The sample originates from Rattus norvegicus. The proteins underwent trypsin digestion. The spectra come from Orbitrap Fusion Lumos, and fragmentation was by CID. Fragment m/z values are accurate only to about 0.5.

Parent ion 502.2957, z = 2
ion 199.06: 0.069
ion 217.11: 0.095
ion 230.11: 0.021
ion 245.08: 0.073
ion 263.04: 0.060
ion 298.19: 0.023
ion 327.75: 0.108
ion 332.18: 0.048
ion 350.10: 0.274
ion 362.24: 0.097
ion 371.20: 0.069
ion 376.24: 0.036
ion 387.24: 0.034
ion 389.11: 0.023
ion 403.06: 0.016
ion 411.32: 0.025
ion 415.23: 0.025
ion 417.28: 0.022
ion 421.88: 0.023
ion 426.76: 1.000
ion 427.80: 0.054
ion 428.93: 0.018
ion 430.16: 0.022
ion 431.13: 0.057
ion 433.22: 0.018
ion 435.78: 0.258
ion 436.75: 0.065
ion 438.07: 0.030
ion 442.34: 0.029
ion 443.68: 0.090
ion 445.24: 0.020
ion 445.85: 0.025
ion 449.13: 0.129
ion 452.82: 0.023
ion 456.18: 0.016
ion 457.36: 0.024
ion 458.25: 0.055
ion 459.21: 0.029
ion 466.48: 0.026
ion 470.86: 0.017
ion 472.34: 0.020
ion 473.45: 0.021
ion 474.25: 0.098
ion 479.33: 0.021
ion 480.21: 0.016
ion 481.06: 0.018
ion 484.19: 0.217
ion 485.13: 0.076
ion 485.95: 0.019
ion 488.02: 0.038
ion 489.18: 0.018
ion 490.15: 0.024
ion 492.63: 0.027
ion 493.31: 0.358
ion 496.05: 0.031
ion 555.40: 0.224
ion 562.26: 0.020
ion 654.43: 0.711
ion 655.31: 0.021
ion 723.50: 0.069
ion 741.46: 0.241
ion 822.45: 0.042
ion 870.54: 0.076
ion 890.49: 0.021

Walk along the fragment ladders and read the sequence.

Precursor: m/z 502.2957; charge: 2+; neutral mass: 1002.577 Da.

y series (read from the C-terminus; start 19.018, water plus a proton):
y2 263.04: +244.02 = a gap that may be D + E, or F + P, or L/I + M, or M(+15.99) + P (this step gives no order)
y3 350.10: +87.06 = S
y4 449.13: +99.03 = V
y5 562.26: +113.13 = L/I
Last y ion to whole peptide (MH+): 441.32 = a gap that may be D + P, or L/I + V, after taking off the terminal +229.16 (this step gives no order)

Stepping through the b ions from the N-terminus, beginning from a proton (1.007):
b2 442.34: +441.33 = a gap that may be D + P, or L/I + V, after taking off the terminal +229.16 (this step gives no order)
b3 555.40: +113.06 = L/I
b4 654.43: +99.03 = V
b5 741.46: +87.03 = S
b6 870.54: +129.08 = E
Interval from the last b ion to the full peptide (MH+ less H2O): 115.03 = D

So far the sequence reads (441.33 Da)LVSED, with masses in place of the unread parts. Leu and Ile weigh the same, so both are written L.

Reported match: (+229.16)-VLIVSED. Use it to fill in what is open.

Gap 441.33 -> (+229.16)-VL (441.315)
The peptide's calculated mass is 1002.580 Da.

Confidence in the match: 0.99
Annotated peaks: y2-H2O 245.08 | y2 263.04 | y3 350.10 | y4-H2O 431.13 | b2 442.34 | y4 449.13 | parent-H2O^2 493.31 | b3 555.40 | y5 562.26 | b4 654.43 | b4 isotope 655.31 | b5-H2O 723.50 | b5 741.46 | b6 870.54